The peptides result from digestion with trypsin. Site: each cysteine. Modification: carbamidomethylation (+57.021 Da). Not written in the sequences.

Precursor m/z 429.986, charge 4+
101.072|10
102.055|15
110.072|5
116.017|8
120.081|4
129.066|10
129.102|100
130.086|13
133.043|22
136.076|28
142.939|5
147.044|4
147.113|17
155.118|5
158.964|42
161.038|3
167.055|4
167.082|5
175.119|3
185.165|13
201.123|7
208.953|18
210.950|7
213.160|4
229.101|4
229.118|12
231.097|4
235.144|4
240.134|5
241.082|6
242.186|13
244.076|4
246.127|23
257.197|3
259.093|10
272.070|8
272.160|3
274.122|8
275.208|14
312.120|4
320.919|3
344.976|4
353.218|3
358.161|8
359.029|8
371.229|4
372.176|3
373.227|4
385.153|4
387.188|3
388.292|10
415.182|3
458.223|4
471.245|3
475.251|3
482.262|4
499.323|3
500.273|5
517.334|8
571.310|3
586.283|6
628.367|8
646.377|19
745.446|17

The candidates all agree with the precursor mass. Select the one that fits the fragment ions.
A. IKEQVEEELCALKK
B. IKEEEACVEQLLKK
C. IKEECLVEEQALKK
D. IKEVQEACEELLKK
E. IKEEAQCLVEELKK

(E)
b and y ions matched to peaks: 5 for A, 6 for B, 7 for C, 5 for D and 11 for E.

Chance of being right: 99%
Assignments:
mz,ion
101.07,imm. Q
102.06,imm. E
129.10,y1-H2O
130.09,y1-NH3
133.04,imm. C(cam)
147.11,y1
242.19,b2
257.20,y2-H2O
275.21,y2
353.22,b3-H2O
358.16,int. VEE
371.23,b3
372.18,int. EEL
373.23,y6++
387.19,int. KEE
388.29,y3
458.22,int. KEEA
471.25,int. LVEE
482.26,b4-H2O
499.32,y4-H2O
500.27,b4
517.33,y4
571.31,b5
628.37,y5-H2O
646.38,y5
745.45,y6